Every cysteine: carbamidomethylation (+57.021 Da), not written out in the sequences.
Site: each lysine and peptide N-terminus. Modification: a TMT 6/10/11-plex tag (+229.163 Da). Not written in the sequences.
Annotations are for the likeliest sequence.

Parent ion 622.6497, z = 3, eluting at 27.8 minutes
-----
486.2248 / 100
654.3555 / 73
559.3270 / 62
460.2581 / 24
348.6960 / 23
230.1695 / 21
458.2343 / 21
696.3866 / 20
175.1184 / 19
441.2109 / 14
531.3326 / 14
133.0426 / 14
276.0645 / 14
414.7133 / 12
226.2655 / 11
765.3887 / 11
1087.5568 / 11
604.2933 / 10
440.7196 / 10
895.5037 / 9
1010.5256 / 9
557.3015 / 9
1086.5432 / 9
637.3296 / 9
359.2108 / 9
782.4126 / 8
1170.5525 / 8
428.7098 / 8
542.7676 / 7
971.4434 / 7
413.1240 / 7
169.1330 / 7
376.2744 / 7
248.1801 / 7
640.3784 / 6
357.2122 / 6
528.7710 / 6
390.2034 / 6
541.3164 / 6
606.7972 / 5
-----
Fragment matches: immonium C(cam) = 133.0426; y1 = 175.1184; whole tag = 230.1695; CD internal = 276.0645; b4++ = 348.6960; b1 = 359.2108; HCD internal = 413.1240; b5++ = 428.7098; y4-NH3 = 441.2109; y4 = 458.2343; b2 = 460.2581; b6++ = 486.2248; a3 = 531.3326; b3-H2O = 541.3164; b7++ = 542.7676; y5 = 557.3015; b3 = 559.3270; b8++ = 606.7972; y6-NH3 = 637.3296; y6 = 654.3555; b4 = 696.3866; y7-NH3 = 765.3887; y7 = 782.4126; y8 = 895.5037; b6 = 971.4434; y9 = 1010.5256; y10 = 1170.5525
Candidate peptides:
- ETVHCDLQPVGPER (0.99)
Chemical formula: C76[13C]4H129N22[15N]O26S | Calculated monoisotopic mass: 1864.9304 Da | Mass error: -1.7 ppm | Explained intensity: 83% | Bonds covered: 11 of 13 | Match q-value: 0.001 | Source protein: Endoglin (ENG, P17813) | Position in protein: 26-39 | Species: Homo sapiens

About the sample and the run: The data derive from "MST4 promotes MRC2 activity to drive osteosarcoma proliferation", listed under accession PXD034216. The sample originates from Homo sapiens. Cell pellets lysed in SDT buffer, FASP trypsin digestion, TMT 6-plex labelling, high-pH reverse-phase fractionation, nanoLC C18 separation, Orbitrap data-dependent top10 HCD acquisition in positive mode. Sample conditions: strain: SaOS-2; material: osteosarcoma cells; tmt mix: MST4 overexpression and empty vector control, three replicates each. Enzymatic digestion was performed using trypsin. Peptides were fragmented with HCD and the spectra were recorded on Orbitrap Fusion.